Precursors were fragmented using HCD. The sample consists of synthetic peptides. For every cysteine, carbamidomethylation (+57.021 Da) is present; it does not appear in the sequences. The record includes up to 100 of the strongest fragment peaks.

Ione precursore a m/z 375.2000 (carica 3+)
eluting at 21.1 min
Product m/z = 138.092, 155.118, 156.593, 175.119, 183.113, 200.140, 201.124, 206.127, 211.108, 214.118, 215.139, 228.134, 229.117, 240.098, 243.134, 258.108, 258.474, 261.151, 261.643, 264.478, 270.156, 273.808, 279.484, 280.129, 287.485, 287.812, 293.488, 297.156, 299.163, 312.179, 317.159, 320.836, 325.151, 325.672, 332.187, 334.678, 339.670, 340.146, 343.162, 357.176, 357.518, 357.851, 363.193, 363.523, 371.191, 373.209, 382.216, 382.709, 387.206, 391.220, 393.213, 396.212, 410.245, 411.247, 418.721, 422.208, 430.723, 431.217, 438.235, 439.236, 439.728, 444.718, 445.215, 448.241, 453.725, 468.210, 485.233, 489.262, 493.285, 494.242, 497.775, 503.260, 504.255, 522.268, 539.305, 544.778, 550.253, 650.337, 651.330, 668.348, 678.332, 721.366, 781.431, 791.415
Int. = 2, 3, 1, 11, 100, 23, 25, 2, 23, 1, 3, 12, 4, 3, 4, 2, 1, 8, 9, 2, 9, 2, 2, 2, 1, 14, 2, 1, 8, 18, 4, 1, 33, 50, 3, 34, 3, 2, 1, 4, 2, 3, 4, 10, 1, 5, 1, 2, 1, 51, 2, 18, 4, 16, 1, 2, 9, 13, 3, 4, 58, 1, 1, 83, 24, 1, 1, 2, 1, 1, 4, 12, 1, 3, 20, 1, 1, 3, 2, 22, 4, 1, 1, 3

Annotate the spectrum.
175.12 y1 +R | 312.18 y2 +H | 156.59 y2^2 | 411.25 y3 +V | 206.13 y3^2 | 539.31 y4 +Q | 270.16 y4^2 | 668.35 y5 +E | 334.68 y5^2 | 781.43 y6 +L | 391.22 y6^2 | 261.15 y6^3 | 448.24 y7^2 +N | 299.16 y7^3 | 497.78 y8^2 +V | 332.19 y8^3 | 229.12 b2 +EV | 343.16 b3 +N | 261.64 y4-NH3^2 | 650.34 y5-H2O | 325.67 y5-H2O^2 | 382.22 y6-H2O^2 | 382.71 y6-NH3^2 | 439.24 y7-H2O^2 | 439.73 y7-NH3^2 | 489.26 y8-NH3^2 | 211.11 b2-H2O | 325.15 b3-H2O | 438.24 b4-H2O | 201.12 a2 | 200.14 internal NL-CO | 214.12 internal VN | 215.14 internal LE-CO | 228.13 internal NL | 240.10 internal EQ-H2O | 243.13 internal LE | 258.11 internal EQ | 357.18 internal NLE | 371.19 internal LEQ | 485.23 internal NLEQ

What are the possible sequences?
EVNLEQVHR
Confidence: 0.99